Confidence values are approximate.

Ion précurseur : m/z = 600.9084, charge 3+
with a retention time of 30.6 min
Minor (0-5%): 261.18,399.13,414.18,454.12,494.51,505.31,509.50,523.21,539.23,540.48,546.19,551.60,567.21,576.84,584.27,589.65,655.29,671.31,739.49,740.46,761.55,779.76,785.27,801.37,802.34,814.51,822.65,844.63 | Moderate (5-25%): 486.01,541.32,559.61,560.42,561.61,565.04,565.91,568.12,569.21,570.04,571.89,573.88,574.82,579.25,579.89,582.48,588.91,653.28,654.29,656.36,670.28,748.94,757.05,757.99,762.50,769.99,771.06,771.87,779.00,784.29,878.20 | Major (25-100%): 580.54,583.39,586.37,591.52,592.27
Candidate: IM[+15.9949]IMTDQDQDGSHIK with an iron(III) ion in place of three protons (+52.911 Da); the site is not settled (less likely, 20%) / IMIM[+15.9949]TDQDQDGSHIK and an iron(III) ion in place of three protons (+52.911 Da), position not fixed by the fragments (less likely, 15%)
The site of the modification is ambiguous.
Measured neutral mass: 1799.703 Da
Peak assignments for the first candidate: 771.06 y13^2, 541.32 y5, 656.36 y6, 505.31 b4, 261.18 b2

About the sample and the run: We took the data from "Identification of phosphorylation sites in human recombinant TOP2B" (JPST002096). The sample was obtained from Homo sapiens. The study asks how ERK1 and ERK2 regulate TOP2B during immediate early gene transcription. Recombinant deubiquitinated human TOP2B purified from HEK293 cells was phosphorylated in vitro by ERK1 or ERK2 forms, or given kinase storage buffer only, and the TOP2B gel band was analysed to map phosphorylation sites. Proteolysis was carried out with trypsin. Precursor fragmentation: CID. The fragment scans are low resolution (about ±0.5 m/z).